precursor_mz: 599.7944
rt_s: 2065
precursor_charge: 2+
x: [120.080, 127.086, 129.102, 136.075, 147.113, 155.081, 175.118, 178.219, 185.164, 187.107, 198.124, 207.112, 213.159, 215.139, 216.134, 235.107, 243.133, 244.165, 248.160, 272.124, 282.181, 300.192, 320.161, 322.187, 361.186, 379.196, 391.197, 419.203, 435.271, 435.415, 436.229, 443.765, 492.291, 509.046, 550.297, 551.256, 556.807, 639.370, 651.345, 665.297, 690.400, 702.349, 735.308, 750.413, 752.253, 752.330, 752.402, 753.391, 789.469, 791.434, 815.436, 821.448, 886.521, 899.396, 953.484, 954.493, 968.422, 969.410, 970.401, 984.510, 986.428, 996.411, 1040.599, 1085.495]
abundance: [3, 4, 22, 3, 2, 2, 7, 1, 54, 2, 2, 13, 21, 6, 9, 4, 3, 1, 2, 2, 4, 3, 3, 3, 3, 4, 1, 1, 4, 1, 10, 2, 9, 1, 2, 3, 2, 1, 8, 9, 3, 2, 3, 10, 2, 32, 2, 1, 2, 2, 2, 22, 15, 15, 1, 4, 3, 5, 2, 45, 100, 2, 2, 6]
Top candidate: LVSFSNDNFR (99%)
Modified residues: none; Calculated mass: 1197.5778 Da; Precursor error: -3.0 ppm; Share of listed intensity explained: 58%; Cleavages seen: 9 of 9; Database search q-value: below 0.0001; Source protein: Uncharacterized protein (Fjoh_4695, A5FAS6); Taxon: Flavobacterium johnsoniae; Order not fixed by the main ion series: none
Marked peaks:
175.12	y1
322.19	y2
436.23	y3
551.26	y4
665.30	y5
752.33	y6
899.40	y7
986.43	y8
1085.50	y9
213.16	b2
300.19	b3
419.20	y3-NH3
735.31	y6-NH3
968.42	y8-H2O
969.41	y8-NH3
282.18	b3-H2O
185.16	a2
187.11	internal-VS
207.11	internal-SF-CO
235.11	internal-SF
120.08	immonium F
Probably mixed in: SKYAVTDLFR/2 at m/z 600.32, with b2 216.13, b3 379.20, y3 435.27, y4 550.30, y5 651.35, y6 750.41, y7 821.45, y8 984.51

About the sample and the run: Biological source: Flavobacterium johnsoniae UW101. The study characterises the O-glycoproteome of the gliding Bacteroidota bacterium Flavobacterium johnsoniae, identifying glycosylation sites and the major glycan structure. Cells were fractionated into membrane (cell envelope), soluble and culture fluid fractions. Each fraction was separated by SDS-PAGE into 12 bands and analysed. Recorded for this sample: strain: UW101; extract: SDS-PAGE gel bands, trypsin digest. Enzyme used for proteolysis: trypsin. Analysis was carried out on Orbitrap Fusion Lumos.